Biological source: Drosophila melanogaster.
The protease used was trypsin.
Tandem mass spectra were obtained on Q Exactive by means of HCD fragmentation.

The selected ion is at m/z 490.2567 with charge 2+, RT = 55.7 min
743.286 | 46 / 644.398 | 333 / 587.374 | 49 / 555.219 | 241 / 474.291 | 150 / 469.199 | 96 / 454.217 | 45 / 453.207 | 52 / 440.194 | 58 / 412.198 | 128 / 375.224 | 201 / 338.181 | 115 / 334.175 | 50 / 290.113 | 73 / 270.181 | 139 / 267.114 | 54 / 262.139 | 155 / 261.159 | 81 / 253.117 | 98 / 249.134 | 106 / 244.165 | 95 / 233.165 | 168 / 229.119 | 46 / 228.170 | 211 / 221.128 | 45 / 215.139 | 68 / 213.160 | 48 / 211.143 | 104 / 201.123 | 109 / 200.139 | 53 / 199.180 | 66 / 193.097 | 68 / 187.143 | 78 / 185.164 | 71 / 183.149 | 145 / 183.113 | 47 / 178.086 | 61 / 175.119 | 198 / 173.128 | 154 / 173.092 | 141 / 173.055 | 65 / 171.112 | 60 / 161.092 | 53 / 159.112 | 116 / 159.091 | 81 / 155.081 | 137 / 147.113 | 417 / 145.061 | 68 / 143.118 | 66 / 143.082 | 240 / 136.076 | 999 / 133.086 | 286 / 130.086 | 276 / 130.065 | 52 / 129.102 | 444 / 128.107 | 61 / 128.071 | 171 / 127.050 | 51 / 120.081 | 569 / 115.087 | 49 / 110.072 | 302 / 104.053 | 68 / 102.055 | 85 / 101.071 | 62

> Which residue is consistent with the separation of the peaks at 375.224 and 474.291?
A difference of 99.067 is observed; it matches valine (V), residue mass 99.068.

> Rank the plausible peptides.
DGYGLVLDK
Reliability: firm, 99%
Also possible: none

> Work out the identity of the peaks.
147.113 = y1; 262.139 = y2; 375.224 = y3; 474.291 = y4; 587.374 = y5; 644.398 = y6; 173.055 = b2; 129.102 = y1-H2O; 130.086 = y1-NH3; 145.061 = a2; 270.181 = internal GLV; 334.175 = internal YGL; 136.076 = immonium Y

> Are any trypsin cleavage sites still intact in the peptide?
There are none.